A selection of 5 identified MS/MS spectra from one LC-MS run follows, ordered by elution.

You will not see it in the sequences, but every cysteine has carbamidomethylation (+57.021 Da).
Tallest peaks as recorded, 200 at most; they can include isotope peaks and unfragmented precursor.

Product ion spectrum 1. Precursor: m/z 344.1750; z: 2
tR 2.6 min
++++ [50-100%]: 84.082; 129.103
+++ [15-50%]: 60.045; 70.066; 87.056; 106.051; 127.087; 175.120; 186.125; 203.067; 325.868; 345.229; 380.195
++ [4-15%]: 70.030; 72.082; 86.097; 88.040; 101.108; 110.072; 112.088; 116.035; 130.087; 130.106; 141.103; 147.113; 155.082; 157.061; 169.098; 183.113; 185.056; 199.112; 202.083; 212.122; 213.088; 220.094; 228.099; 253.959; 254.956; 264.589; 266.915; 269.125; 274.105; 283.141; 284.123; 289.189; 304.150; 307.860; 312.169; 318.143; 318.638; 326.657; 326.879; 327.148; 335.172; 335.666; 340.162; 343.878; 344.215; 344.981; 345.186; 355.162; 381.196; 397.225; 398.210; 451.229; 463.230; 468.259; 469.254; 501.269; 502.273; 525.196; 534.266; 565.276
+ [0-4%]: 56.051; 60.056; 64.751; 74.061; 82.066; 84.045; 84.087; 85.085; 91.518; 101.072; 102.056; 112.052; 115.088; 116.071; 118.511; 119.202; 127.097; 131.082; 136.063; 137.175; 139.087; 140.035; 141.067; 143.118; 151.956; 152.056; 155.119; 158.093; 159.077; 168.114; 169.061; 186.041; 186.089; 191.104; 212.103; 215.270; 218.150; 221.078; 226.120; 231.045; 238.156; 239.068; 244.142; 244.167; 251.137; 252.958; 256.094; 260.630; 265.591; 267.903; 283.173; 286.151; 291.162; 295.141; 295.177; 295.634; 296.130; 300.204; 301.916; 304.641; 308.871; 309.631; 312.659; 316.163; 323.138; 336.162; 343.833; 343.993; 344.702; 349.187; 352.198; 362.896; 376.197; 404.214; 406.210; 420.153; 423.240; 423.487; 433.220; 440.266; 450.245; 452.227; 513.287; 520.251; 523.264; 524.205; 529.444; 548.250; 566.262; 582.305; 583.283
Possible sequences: {"KGPNANS": "95%"}
Assigned peaks: [(84.082, "immonium K-NH3"), (106.051, "y1"), (87.056, "immonium N"), (70.066, "immonium P"), (380.195, "b4-NH3"), (203.067, "y2-NH3"), (60.045, "immonium S"), (186.125, "b2"), (88.040, "y1-H2O"), (335.172, "p-H2O²⁺"), (468.259, "b5"), (451.229, "b5-NH3"), (397.225, "b4"), (340.162, "internal-GPNA"), (335.666, "p-NH3²⁺"), (202.083, "y2-H2O"), (169.098, "b2-NH3"), (565.276, "b6-NH3"), (283.141, "b6-NH3²⁺"), (274.105, "y3-NH3"), (381.196, "b4-NH3+i"), (101.108, "a1"), (220.094, "y2"), (199.112, "b4²⁺"), (269.125, "internal-GPN"), (450.245, "b5-H2O"), (85.085, "immonium K-NH3+i"), (168.114, "b2-H2O"), (582.305, "b6"), (440.266, "a5"), (226.120, "b5-NH3²⁺")]

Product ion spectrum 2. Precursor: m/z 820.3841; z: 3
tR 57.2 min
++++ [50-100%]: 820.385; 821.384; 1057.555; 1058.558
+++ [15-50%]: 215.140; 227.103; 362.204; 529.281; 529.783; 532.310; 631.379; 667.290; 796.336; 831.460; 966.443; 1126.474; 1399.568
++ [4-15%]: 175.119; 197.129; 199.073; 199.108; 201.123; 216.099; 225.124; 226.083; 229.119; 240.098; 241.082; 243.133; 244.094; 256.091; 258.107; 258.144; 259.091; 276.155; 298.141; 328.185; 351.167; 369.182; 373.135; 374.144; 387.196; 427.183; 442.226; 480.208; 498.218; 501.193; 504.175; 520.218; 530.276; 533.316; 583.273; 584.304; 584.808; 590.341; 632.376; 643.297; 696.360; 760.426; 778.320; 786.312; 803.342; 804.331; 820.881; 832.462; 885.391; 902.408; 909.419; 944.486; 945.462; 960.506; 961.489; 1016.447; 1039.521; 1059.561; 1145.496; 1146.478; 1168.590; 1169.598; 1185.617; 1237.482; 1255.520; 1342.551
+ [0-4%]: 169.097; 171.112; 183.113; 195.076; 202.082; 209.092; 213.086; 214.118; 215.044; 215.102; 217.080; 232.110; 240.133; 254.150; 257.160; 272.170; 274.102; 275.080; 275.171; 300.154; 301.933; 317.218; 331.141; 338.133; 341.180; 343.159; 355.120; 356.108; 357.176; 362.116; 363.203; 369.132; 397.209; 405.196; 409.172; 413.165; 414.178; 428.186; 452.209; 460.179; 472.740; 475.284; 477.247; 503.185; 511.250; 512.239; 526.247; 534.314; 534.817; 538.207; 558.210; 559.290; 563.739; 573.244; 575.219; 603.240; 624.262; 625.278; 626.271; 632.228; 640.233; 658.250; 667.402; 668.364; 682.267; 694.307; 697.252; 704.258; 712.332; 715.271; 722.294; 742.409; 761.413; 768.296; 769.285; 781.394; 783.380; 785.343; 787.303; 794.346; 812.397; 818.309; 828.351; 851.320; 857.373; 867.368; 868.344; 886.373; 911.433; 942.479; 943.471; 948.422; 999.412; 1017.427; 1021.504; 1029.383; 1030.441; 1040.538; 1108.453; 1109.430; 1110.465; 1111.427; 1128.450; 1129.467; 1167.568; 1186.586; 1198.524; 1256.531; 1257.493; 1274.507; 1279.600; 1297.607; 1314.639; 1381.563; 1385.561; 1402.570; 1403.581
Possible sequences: {"LDVNSNCVNEEQPEAEVGISQK": "99%"}
Assigned peaks: [(1057.555, "y10"), (820.385, "p³⁺"), (1058.558, "y10+i"), (529.281, "y10²⁺"), (831.460, "y8"), (532.310, "y5"), (362.204, "y3"), (529.783, "y10²⁺+i"), (631.379, "y6"), (227.103, "internal-PE"), (960.506, "y9"), (760.426, "y7"), (1059.561, "y10+2i"), (244.094, "internal-NE"), (298.141, "internal-PEA"), (803.342, "b7"), (832.462, "y8+i"), (427.183, "internal-PEAE"), (199.108, "internal-PE-CO"), (229.119, "b2"), (584.304, "y11-H2O²⁺"), (1168.590, "y11-NH3"), (240.098, "internal-EQ-H2O"), (241.082, "internal-EE-H2O"), (583.273, "internal-PEAEVG"), (373.135, "internal-NEE"), (258.144, "y2-NH3"), (885.391, "b8-NH3"), (1145.496, "b10"), (1169.598, "y11-NH3+i"), (216.099, "internal-SQ"), (533.316, "y5+i"), (902.408, "b8"), (226.083, "internal-NE-H2O"), (442.226, "b4"), (1185.617, "y11"), (201.123, "a2"), (584.808, "y11-H2O²⁺+i"), (1016.447, "b9"), (786.312, "b7-NH3"), (258.107, "internal-EQ"), (328.185, "b3"), (643.297, "b6"), (259.091, "internal-EE"), (501.193, "internal-NEEQ"), (214.118, "internal-VN"), (1128.450, "b10-NH3"), (475.284, "y4"), (1402.570, "b12"), (202.082, "internal-NS"), (999.412, "b9-NH3"), (512.239, "b5-NH3"), (942.479, "y9-H2O"), (1257.493, "b11-NH3"), (534.314, "y5+2i"), (275.080, "internal-NC"), (511.250, "b5-H2O"), (275.171, "y2"), (357.176, "internal-AEVG"), (428.186, "internal-PEAE+i"), (742.409, "y7-H2O"), (1403.581, "b12+i"), (1314.639, "y12"), (1385.561, "b12-NH3"), (626.271, "b6-NH3"), (1040.538, "y10-NH3"), (171.112, "internal-GI"), (1297.607, "y12-NH3"), (257.160, "y2-H2O"), (215.102, "internal-DV"), (343.159, "internal-VNE"), (209.092, "internal-PE-H2O"), (362.116, "internal-SNC")]
Looks chimeric with: ELGSECGIEFDEEK (2+), giving b2 243.133, y2 276.155, b3 300.154, y3 405.196, y5 667.290, y6 796.336, y7 909.419, y8 966.443, y9 1126.474, y10 1255.520, y11 1342.551, y12 1399.568

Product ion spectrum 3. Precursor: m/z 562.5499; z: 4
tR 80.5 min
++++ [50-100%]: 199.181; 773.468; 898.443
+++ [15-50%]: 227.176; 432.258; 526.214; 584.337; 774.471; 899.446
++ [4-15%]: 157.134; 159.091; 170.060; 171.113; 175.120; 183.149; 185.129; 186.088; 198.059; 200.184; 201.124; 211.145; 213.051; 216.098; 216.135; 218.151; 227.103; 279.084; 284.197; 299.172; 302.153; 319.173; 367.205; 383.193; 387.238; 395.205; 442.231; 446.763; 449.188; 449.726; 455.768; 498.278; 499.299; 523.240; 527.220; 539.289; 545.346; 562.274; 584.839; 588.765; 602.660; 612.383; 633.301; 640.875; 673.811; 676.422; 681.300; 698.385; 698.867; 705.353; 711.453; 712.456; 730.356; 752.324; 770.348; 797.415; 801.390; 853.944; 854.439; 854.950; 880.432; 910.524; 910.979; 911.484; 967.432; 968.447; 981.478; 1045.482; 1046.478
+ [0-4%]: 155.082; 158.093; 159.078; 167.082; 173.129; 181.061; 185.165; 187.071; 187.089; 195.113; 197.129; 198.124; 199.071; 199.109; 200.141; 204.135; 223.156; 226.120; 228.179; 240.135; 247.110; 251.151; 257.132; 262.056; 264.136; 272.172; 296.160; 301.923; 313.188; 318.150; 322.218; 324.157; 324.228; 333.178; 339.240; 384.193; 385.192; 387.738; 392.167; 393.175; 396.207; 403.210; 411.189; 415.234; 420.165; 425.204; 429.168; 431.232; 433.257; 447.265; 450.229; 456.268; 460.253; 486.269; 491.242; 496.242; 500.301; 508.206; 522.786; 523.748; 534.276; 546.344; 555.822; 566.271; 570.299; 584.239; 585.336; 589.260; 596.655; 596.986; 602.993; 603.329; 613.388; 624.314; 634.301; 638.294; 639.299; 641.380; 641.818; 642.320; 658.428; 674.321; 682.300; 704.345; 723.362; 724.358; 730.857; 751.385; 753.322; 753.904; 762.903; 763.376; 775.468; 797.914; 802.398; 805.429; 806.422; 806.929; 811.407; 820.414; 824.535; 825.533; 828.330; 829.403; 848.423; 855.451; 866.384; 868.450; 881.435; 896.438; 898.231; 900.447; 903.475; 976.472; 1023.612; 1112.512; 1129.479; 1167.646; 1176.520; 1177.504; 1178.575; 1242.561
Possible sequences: {"SKPEPPSEDLGSLHPGALLFR": "99%"}
Assigned peaks: [(898.443, "b18-NH3²⁺"), (773.468, "y7"), (774.471, "y7+i"), (584.337, "y11²⁺"), (526.214, "internal-PPSED"), (175.120, "y1"), (910.524, "y8"), (584.839, "y11²⁺+i"), (967.432, "b9"), (698.385, "y13²⁺"), (216.135, "b2"), (387.238, "y7²⁺"), (539.289, "b5"), (676.422, "y6"), (640.875, "y12²⁺"), (395.205, "internal-GSLH"), (705.353, "b7-H2O"), (455.768, "y8²⁺"), (442.231, "b4"), (602.660, "y17³⁺"), (527.220, "internal-PPSED+i"), (797.415, "y15-H2O²⁺"), (199.109, "b2-NH3"), (198.124, "b2-H2O"), (806.422, "y15²⁺"), (641.380, "y12²⁺+i"), (585.336, "y11²⁺+2i"), (324.157, "internal-PEP"), (570.299, "y16³⁺"), (806.929, "y15²⁺+i"), (1167.646, "y11"), (425.204, "b4-NH3"), (602.993, "y17³⁺+i"), (411.189, "internal-EPPS"), (775.468, "y7+2i"), (387.738, "y7²⁺+i"), (158.093, "y1-NH3"), (723.362, "b7"), (797.914, "y15-H2O²⁺+i"), (555.822, "y10²⁺"), (226.120, "internal-PGA"), (762.903, "y14²⁺"), (903.475, "y17²⁺"), (313.188, "b3"), (1023.612, "y9"), (296.160, "b3-NH3"), (456.268, "y8²⁺+i"), (639.299, "internal-PPSEDL"), (396.207, "internal-GSLH+i"), (603.329, "y17³⁺+2i"), (753.904, "y14-H2O²⁺")]
Looks chimeric with: LILGLMM[Oxidation]PPAHYDAK (3+), giving y2 218.151, b2 227.176, y3 333.178, y4 496.242, y5 633.301, y7 801.390, y9 1045.482, y10 1176.520

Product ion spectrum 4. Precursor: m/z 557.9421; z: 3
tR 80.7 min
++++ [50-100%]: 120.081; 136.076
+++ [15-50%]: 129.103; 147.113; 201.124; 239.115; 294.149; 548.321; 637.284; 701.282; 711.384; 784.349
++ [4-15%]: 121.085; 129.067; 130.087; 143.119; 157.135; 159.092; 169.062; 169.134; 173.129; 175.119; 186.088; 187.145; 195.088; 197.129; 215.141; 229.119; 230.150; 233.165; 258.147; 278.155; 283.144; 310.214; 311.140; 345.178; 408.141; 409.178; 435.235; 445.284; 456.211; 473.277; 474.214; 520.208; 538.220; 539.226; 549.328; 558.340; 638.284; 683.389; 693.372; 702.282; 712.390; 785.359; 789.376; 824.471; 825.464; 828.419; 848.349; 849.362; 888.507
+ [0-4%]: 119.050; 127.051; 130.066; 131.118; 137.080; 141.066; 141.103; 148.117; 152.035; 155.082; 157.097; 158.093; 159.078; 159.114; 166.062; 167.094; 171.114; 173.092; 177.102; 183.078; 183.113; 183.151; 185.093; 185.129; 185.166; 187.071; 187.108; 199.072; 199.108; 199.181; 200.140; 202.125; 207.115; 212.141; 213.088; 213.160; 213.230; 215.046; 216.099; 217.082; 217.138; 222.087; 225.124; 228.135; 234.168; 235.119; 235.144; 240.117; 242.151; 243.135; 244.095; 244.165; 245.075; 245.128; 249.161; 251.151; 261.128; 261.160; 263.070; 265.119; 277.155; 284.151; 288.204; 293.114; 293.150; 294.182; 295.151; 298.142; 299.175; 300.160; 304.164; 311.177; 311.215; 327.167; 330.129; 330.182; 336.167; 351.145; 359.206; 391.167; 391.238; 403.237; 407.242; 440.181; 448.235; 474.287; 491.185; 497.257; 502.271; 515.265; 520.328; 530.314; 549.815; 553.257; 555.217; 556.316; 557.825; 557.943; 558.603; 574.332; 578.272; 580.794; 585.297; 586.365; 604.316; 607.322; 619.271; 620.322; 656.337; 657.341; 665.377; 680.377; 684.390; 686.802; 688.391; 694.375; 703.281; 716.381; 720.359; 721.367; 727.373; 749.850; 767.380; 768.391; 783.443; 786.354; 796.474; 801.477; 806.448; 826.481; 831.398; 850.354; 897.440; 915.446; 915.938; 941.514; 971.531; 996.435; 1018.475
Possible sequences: {"THPVLYLFYEDM[Oxidation]K": "99%"}
Assigned peaks: [(120.081, "immonium F"), (136.076, "immonium Y"), (711.384, "b6"), (548.321, "b5"), (239.115, "b2"), (701.282, "y5"), (637.284, "y5-CH4SO"), (129.103, "y1-H2O"), (147.113, "y1"), (294.149, "y2"), (784.349, "y6-CH4SO"), (538.220, "y4"), (230.150, "y2-CH4SO"), (824.471, "b7"), (130.087, "y1-NH3"), (197.129, "internal-PV"), (712.390, "b6+i"), (310.214, "internal-PVL"), (848.349, "y6"), (473.277, "internal-PVLY"), (435.235, "b4"), (283.144, "internal-FY-CO"), (169.134, "internal-PV-CO"), (409.178, "y3"), (702.282, "y5+i"), (549.328, "b5+i"), (121.085, "immonium F+i"), (345.178, "y3-CH4SO"), (693.372, "b6-H2O"), (638.284, "y5-CH4SO+i"), (683.389, "a6"), (233.165, "internal-LF-CO"), (408.141, "internal-YED"), (785.359, "y6-CH4SO+i"), (520.208, "y4-H2O"), (311.140, "internal-FY"), (539.226, "y4+i"), (137.080, "immonium Y+i"), (261.160, "internal-LF"), (586.365, "internal-PVLYL"), (265.119, "internal-YE-CO"), (796.474, "a7"), (351.145, "y5²⁺"), (249.161, "internal-LY-CO"), (694.375, "b6-H2O+i"), (185.166, "internal-VL-CO"), (897.440, "y7-CH4SO"), (520.328, "a5"), (235.119, "internal-HP"), (530.314, "b5-H2O"), (293.114, "internal-YE"), (213.160, "internal-VL"), (311.215, "internal-PVL+i"), (263.070, "internal-DM[Oxidation]"), (336.167, "b3"), (407.242, "a4"), (557.943, "p³⁺"), (440.181, "internal-FYE"), (295.151, "y2+i"), (684.390, "a6+i"), (703.281, "y5+2i"), (971.531, "b8"), (234.168, "internal-LF-CO+i"), (277.155, "internal-LY"), (148.117, "y1+i"), (240.117, "b2+i"), (391.167, "y3-H2O")]

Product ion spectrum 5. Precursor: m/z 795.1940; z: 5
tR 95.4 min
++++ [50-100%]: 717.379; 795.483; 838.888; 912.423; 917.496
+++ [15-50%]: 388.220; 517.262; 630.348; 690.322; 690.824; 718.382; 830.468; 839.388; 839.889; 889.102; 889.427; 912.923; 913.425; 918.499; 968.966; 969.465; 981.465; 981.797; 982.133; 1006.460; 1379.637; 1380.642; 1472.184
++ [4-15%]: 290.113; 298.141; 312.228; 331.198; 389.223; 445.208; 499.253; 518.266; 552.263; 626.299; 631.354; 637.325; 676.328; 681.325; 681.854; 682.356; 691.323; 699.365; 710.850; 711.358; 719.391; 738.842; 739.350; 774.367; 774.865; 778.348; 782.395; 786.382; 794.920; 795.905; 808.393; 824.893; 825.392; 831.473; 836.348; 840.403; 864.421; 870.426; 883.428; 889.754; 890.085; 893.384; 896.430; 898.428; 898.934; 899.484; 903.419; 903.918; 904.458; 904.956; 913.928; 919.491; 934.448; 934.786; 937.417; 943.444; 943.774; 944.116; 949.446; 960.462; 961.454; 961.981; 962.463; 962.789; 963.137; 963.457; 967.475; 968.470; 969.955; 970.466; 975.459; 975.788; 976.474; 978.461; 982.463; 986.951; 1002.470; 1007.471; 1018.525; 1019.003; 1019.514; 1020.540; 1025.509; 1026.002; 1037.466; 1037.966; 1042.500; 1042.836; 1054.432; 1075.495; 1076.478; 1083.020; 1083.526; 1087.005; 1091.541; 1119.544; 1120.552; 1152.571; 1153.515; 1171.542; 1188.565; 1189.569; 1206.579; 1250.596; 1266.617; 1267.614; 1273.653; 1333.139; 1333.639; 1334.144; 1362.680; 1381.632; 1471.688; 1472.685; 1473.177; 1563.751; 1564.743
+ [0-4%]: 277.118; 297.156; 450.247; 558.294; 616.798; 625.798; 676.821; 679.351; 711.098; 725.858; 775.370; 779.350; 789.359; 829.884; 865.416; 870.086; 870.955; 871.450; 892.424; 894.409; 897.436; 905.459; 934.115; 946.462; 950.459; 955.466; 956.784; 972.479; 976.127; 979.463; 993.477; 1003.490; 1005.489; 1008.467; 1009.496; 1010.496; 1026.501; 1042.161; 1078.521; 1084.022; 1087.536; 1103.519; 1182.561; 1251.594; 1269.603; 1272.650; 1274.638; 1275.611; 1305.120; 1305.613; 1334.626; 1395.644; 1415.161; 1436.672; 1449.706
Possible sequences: {"VSGQGLHEGHTFEPAEFIIDTRDAGYGGLSLSIEGPSK": "99%"}
Assigned peaks: [(717.379, "y7"), (917.496, "y9"), (912.423, "b17²⁺"), (838.888, "b16²⁺"), (912.923, "b17²⁺+i"), (388.220, "y4"), (839.388, "b16²⁺+i"), (981.797, "b28³⁺+i"), (690.322, "b13²⁺"), (830.468, "y8"), (1379.637, "b13"), (517.262, "y5"), (718.382, "y7+i"), (981.465, "b28³⁺"), (969.465, "b18²⁺+i"), (630.348, "y6"), (982.133, "b28³⁺+2i"), (918.499, "y9+i"), (968.966, "b18²⁺"), (690.824, "b13²⁺+i"), (1472.184, "b28²⁺+i"), (889.102, "b25³⁺"), (1380.642, "b13+i"), (913.425, "b17²⁺+2i"), (839.889, "b16²⁺+2i"), (962.789, "b27³⁺+i"), (962.463, "b27³⁺"), (1471.688, "b28²⁺"), (774.367, "b15²⁺"), (1472.685, "b28²⁺+2i"), (1333.639, "b25²⁺+i"), (982.463, "b28³⁺+3i"), (331.198, "y3"), (831.473, "y8+i"), (1333.139, "b25²⁺"), (1018.525, "y20²⁺"), (774.865, "b15²⁺+i"), (808.393, "b8"), (899.484, "y9-H2O"), (499.253, "y5-H2O"), (1334.144, "b25²⁺+2i"), (904.458, "y18²⁺"), (445.208, "internal-FEPA"), (870.426, "b24³⁺+i"), (298.141, "internal-EPA"), (389.223, "y4+i"), (1083.526, "b20²⁺+i"), (631.354, "y6+i"), (691.323, "b13²⁺+2i"), (960.462, "b18-NH3²⁺"), (1083.020, "b20²⁺"), (1002.470, "b10"), (518.266, "y5+i"), (961.981, "y19²⁺"), (681.325, "b13-H2O²⁺"), (1250.596, "b12"), (719.391, "y7+2i"), (1025.509, "b19²⁺"), (1152.571, "b33³⁺"), (904.956, "y18²⁺+i"), (903.419, "b17-H2O²⁺"), (699.365, "y7-H2O"), (738.842, "b14²⁺"), (944.116, "b26³⁺+2i"), (1026.002, "b19²⁺+i"), (943.774, "b26³⁺+i"), (943.444, "b26³⁺"), (1473.177, "b28²⁺+3i"), (552.263, "b11²⁺"), (626.299, "b12²⁺+i"), (903.918, "b17-H2O²⁺+i"), (913.928, "b17²⁺+3i"), (1026.501, "b19²⁺+2i"), (1103.519, "b11"), (1251.594, "b12+i"), (558.294, "internal-PAEFI"), (775.370, "b15²⁺+2i"), (625.798, "b12²⁺"), (870.086, "b24³⁺"), (616.798, "b12-H2O²⁺"), (829.884, "b16-H2O²⁺"), (679.351, "b7"), (905.459, "y18²⁺+2i"), (277.118, "internal-FE"), (1084.022, "b20²⁺+2i"), (450.247, "y9-H2O²⁺")]

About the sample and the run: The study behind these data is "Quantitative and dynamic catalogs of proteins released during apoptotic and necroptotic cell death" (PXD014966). Sampled organism(s): Homo sapiens. Conditions of this sample: time: 7 h; method: label-free. The digesting enzyme was trypsin. Fragmentation | HCD.